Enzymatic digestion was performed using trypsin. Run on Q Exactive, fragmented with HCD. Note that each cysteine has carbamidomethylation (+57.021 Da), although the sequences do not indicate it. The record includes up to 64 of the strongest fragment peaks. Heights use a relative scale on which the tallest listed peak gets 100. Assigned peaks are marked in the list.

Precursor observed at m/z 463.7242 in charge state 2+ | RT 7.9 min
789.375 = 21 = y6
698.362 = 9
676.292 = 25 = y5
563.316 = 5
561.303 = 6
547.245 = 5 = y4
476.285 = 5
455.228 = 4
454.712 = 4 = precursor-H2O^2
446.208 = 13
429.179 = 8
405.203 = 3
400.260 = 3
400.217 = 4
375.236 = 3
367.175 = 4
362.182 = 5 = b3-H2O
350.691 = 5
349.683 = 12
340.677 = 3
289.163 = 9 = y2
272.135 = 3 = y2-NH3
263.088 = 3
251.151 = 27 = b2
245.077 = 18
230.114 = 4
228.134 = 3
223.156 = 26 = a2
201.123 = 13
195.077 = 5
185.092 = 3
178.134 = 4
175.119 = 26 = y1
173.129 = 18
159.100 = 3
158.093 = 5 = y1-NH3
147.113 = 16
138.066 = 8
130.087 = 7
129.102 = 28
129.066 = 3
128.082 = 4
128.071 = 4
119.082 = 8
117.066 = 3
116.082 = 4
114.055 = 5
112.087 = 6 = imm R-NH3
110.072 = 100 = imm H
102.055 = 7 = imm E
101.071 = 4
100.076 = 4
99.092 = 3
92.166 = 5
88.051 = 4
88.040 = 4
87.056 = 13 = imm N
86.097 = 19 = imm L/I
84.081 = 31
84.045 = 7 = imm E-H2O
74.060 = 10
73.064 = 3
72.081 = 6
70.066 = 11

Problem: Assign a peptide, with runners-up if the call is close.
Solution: HLEEENR
ID confidence: secure, 99%

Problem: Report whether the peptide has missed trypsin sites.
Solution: No missed cleavages.

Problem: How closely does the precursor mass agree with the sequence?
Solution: Calculated m/z: 463.7200; error: +9.2 ppm.

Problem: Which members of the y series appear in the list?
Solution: y1, y2, y4, y5 and y6.